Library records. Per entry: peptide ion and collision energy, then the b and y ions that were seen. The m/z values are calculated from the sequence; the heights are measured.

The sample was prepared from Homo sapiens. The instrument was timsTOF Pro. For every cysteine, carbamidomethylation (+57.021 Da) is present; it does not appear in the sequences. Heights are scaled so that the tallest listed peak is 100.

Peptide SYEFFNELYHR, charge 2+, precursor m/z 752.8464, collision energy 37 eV
251.103:46 b2
312.178:45 y2
380.145:100 b3
475.241:71 y3
527.214:67 b4
588.325:60 y4
674.282:16 b5
717.368:55 y5
788.325:25 b6
831.411:76 y6
917.368:39 b7
978.479:65 y7
1125.548:24 y8
1193.515:29 b9
1254.590:36 y9

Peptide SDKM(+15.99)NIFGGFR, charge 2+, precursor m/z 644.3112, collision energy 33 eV
322.187:38 y2
331.161:28 b3
379.209:41 y3
436.230:48 y4
583.299:100 y5
696.383:9 y6
705.324:37 b6
810.426:41 y7
852.392:34 b7
957.461:9 y8

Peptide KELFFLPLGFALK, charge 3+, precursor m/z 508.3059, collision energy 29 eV
268.166:81 y5^2+
331.234:38 y3
371.229:9 b3
478.302:49 y4
518.297:53 b4
535.324:84 y5
632.360:68 b11^2+
648.408:50 y6
665.366:53 b5
745.461:100 y7
778.450:46 b6
1045.608:38 b9

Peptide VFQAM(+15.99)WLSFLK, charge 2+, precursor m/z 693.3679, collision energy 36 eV
247.144:56 b2
260.197:67 y2
375.203:50 b3
407.265:25 y3
446.240:39 b4
494.297:70 y4
593.275:24 b5
607.381:100 y5
779.354:45 b6
793.461:89 y6
892.439:24 b7
940.496:60 y7
1011.533:96 y8
1139.592:43 y9

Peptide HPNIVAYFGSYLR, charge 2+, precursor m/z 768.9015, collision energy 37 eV
235.119:66 b2
349.162:100 b3
451.266:76 y3
538.298:66 y4
561.314:59 b5
595.320:75 y5
632.352:63 b6
742.388:76 y6
795.415:76 b7
905.452:30 y7
942.483:13 b8
976.489:57 y8
1075.557:84 y9
1188.641:74 y10
1302.684:59 y11
1399.737:50 y12

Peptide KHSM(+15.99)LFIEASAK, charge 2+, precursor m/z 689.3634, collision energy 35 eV
266.161:100 b2
305.182:62 y3
353.193:85 b3
376.219:64 y4
613.313:64 b5
618.346:91 y6
760.381:39 b6
765.414:74 y7
873.465:65 b7
878.498:54 y8
1073.545:14 b9
1112.566:59 y10
1160.577:85 b10
1249.625:14 y11

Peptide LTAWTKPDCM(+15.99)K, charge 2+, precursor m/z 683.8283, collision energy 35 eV
215.139:28 b2
286.176:9 b3
294.148:5 y2
454.179:25 y3
472.255:43 b4
569.206:28 y4
573.303:31 b5
666.259:100 y5
701.398:22 b6
794.354:23 y6
798.451:13 b7
895.401:59 y7
913.478:11 b8
1081.480:25 y8
1152.518:10 y9

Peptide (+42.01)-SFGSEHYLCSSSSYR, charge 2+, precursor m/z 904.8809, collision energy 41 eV
277.118:24 b2
334.140:44 b3
338.182:34 y2
421.172:26 b4
425.214:33 y3
512.246:36 y4
550.214:20 b5
599.278:12 y5
686.310:27 y6
687.273:100 b6
846.341:84 y7
850.337:45 b7
959.425:69 y8
963.421:24 b8
1122.488:74 y9
1123.451:18 b9
1259.547:36 y10
1388.590:17 y11

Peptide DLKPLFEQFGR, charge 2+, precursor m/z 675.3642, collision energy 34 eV
357.213:62 b3
454.266:46 b4
507.267:51 y4
636.310:46 y5
783.378:59 y6
896.462:64 y7
993.515:100 y8
1121.610:45 y9